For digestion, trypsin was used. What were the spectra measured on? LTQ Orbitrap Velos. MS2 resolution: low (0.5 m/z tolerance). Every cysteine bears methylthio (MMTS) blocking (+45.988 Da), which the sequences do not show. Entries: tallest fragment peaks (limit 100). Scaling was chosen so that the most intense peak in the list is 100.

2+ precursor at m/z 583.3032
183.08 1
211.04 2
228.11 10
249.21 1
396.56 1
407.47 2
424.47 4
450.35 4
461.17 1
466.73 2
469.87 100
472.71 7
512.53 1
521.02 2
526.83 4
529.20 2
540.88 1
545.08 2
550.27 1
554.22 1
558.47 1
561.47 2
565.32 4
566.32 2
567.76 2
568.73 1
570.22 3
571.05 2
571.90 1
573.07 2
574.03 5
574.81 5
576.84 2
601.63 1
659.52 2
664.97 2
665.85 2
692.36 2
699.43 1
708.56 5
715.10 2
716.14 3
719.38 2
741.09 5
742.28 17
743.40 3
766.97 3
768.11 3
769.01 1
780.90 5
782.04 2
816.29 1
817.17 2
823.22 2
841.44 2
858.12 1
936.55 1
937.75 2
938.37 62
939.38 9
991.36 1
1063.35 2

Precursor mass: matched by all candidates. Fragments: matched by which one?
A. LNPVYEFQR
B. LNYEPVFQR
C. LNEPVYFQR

A, sequence LNPVYEFQR. Count the b and y ions that match: 10 for A, 7 for B and 7 for C.

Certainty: almost certain
Annotation:
b2-NH3: 211.04
b2: 228.11
y3: 450.35
y7^2+: 469.87
y8^2+: 526.83
b5-NH3: 570.22
b6: 716.14
y5: 742.28
y5 M+1: 743.40
y6: 841.44
y7: 938.37
y7 M+1: 939.38